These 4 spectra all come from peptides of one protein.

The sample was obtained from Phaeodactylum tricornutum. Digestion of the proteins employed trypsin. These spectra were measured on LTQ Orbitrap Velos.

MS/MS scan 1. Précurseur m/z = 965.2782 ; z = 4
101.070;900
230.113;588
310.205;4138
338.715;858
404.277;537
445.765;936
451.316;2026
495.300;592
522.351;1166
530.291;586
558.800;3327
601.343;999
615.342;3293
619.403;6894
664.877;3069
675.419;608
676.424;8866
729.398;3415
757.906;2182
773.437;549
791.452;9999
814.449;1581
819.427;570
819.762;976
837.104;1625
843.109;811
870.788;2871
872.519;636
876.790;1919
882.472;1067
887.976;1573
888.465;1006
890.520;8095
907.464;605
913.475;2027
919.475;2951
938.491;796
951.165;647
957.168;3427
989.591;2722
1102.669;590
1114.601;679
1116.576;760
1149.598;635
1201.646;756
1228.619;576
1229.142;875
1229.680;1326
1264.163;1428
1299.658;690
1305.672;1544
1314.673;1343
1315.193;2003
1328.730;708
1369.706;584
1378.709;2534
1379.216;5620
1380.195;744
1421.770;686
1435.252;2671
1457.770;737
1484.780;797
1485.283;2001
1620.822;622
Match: [+304.2054]-VLHEEFGIVEGLM[+15.9949]TTIHAGTATQLVVDGPAK[+304.2054]
Confidence: very strong
Runners-up: -
Annotated peaks:
imm(Q): 101.070
TQ internal: 230.113
y3(2+): 310.205
y4(2+): 338.715
b1: 404.277
y6(2+): 445.765
y1: 451.316
y7(2+): 495.300
y2: 522.351
b6(2+): 530.291
b7(2+): 558.800
b8(2+): 615.342
y3: 619.403
b9(2+): 664.877
y4: 676.424
b10(2+): 729.398
b11(2+): 757.906
y5-H2O: 773.437
y5: 791.452
b12(2+): 814.449
b20(3+): 819.427
b20(3+) M+1: 819.762
b21(3+): 843.109
y6-H2O: 872.519
b22(3+): 876.790
b13(2+): 887.976
y6: 890.520
b23(3+): 919.475
b14(2+): 938.491
b24(3+): 957.168
y7: 989.591
y8: 1102.669
b7: 1116.576
b18(2+): 1149.598
b20(2+): 1228.619
b8: 1229.680
b21(2+): 1264.163
b22-H2O(2+): 1305.672
b22(2+): 1314.673
y23(2+): 1315.193
b9: 1328.730
b23-H2O(2+): 1369.706
b23(2+): 1378.709
b23(2+) M+1: 1379.216
b24(2+): 1435.252
b10: 1457.770
b25(2+): 1484.780
b25(2+) M+1: 1485.283

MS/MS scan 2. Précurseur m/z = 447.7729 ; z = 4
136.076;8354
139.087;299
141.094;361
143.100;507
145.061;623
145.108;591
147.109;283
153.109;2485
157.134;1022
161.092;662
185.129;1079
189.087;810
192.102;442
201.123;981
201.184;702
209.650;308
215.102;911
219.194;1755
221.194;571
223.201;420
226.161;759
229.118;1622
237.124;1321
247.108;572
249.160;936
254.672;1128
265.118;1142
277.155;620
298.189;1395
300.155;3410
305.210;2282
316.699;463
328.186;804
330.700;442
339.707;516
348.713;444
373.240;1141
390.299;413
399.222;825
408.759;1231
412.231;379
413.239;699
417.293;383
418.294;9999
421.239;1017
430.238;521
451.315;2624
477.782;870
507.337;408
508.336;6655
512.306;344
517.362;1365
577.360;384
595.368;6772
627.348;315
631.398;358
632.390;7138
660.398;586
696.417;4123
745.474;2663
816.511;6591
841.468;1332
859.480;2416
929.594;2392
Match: [+304.2054]-LVDLAIYTSGK[+304.2054]
Confidence: very strong
Runners-up: -
Annotated peaks:
imm(Y): 136.076
SG internal: 145.061
LA-CO internal: 157.134
TS-CO internal: 161.092
LA internal: 185.129
TS internal: 189.087
DL-CO internal: 201.123
VD internal: 215.102
y1(2+): 226.161
DL internal: 229.118
YT-CO internal: 237.124
YT-H2O internal: 247.108
IY-CO internal: 249.160
y2(2+): 254.672
YT internal: 265.118
IY internal: 277.155
y3(2+): 298.189
DLA internal: 300.155
cleaved tag: 305.210
VDL internal: 328.186
y4-H2O(2+): 339.707
y4(2+): 348.713
a1: 390.299
VDLA internal: 399.222
DLAI internal: 413.239
b1: 418.294
y5-H2O(2+): 421.239
y5(2+): 430.238
y1: 451.315
y6-H2O(2+): 477.782
y2: 508.336
b2: 517.362
y3-H2O: 577.360
y3: 595.368
y9-H2O(2+): 627.348
b3: 632.390
y4: 696.417
b4: 745.474
b5: 816.511
y5-H2O: 841.468
y5: 859.480
b6: 929.594

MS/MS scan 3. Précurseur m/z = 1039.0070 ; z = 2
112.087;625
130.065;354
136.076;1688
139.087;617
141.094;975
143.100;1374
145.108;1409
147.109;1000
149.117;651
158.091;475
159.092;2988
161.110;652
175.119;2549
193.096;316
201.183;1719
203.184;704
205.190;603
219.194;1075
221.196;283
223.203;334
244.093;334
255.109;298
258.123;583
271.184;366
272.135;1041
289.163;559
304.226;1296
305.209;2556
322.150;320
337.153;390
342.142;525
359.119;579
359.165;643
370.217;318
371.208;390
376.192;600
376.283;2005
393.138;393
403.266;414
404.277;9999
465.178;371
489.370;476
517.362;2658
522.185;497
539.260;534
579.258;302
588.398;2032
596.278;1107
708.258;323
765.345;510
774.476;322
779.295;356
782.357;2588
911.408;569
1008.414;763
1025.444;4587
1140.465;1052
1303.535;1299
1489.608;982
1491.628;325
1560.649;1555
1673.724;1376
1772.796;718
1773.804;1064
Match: [+304.2054]-VIAWYDNEWGYSNR
Confidence: very strong
Runners-up: -
Annotated peaks:
imm(R-NH3): 112.087
imm(Y): 136.076
y1-NH3: 158.091
imm(W): 159.092
y1: 175.119
NE internal: 244.093
AW internal: 258.123
y2-NH3: 272.135
y2: 289.163
DNE internal: 359.119
y3-NH3: 359.165
IAW internal: 371.208
y3: 376.192
a1: 376.283
YDN internal: 393.138
b1: 404.277
WYD internal: 465.178
a2: 489.370
b2: 517.362
YDNE internal: 522.185
y4: 539.260
y5-NH3: 579.258
b3: 588.398
y5: 596.278
y6-NH3: 765.345
b4: 774.476
y6: 782.357
y7: 911.408
y8-NH3: 1008.414
y8: 1025.444
y9: 1140.465
y10: 1303.535
y11: 1489.608
y12: 1560.649
y13: 1673.724

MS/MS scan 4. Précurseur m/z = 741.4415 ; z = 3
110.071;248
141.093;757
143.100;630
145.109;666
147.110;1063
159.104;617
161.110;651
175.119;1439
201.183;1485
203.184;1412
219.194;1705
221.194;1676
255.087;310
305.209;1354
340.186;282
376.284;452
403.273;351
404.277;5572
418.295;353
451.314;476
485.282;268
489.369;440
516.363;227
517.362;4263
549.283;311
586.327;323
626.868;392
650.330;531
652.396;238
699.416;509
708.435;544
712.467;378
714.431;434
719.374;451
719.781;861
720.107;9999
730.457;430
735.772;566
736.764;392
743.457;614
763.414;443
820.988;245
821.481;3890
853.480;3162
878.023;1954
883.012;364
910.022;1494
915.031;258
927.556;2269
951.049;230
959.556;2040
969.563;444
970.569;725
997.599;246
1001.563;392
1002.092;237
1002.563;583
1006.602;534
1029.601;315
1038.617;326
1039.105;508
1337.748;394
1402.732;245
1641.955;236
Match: [+304.2054]-VIPELNGK[+304.2054]LTGM[+15.9949]AVR
Confidence: very strong
Runners-up: -
Annotated peaks:
y1: 175.119
cleaved tag: 305.209
IPE internal: 340.186
a1: 376.284
b1: 404.277
y5-CH4SO: 485.282
a2: 489.369
b2: 517.362
y5: 549.283
y6-CH4SO: 586.327
y9(2+): 626.868
y6: 650.330
y7-CH4SO: 699.416
parent-CH4SO(3+): 720.107
b8(2+): 730.457
parent-NH3(3+): 735.772
b4: 743.457
y7: 763.414
y13-CH4SO(2+): 821.481
y13(2+): 853.480
y14-CH4SO(2+): 878.023
y14(2+): 910.022
b6: 970.569
y13-CH4SO: 1641.955

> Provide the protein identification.
Glyceraldehyde-3-phosphate dehydrogenase (GapC2, Q9M7R3).

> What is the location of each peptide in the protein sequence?
VLHEEFGIVEGLMTTIHAGTATQLVVDGPAK (161-191), VIPELNGKLTGMAVR (220-234), VIAWYDNEWGYSNR (310-323), LVDLAIYTSGK (324-334).

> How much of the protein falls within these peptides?
Coverage = 71/334 residues = 21%.